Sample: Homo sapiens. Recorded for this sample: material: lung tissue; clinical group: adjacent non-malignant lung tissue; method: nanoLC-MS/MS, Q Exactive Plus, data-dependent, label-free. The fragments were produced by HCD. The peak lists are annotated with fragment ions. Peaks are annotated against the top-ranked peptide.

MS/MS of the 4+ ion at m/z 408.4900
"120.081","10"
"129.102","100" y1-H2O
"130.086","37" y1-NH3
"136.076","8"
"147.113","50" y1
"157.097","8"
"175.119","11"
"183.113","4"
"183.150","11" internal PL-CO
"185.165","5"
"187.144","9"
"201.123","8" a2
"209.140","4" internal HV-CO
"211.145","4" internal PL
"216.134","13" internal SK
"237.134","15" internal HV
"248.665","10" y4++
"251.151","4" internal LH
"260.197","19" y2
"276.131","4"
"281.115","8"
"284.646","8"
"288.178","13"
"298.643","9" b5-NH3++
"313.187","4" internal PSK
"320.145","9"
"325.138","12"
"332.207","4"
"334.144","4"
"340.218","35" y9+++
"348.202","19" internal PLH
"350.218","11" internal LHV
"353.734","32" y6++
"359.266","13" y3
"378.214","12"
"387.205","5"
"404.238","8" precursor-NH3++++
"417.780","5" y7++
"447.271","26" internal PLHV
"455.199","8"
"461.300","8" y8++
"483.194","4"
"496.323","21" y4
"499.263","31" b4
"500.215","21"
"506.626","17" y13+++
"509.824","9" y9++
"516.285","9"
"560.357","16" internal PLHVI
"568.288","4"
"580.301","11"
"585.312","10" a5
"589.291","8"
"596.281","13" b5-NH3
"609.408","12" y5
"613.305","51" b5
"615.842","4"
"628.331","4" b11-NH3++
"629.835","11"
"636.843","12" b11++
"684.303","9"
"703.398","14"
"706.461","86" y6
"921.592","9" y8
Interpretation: LDRNNPSKPLHVIK
Match probability: 0.99
Elemental formula: C72H123N23O20
Calculated monoisotopic mass: 1629.9315 Da
Precursor mass error: -0.4 ppm
Observed mass: 1629.931 Da
Residues whose order the peaks leave open: D2-N4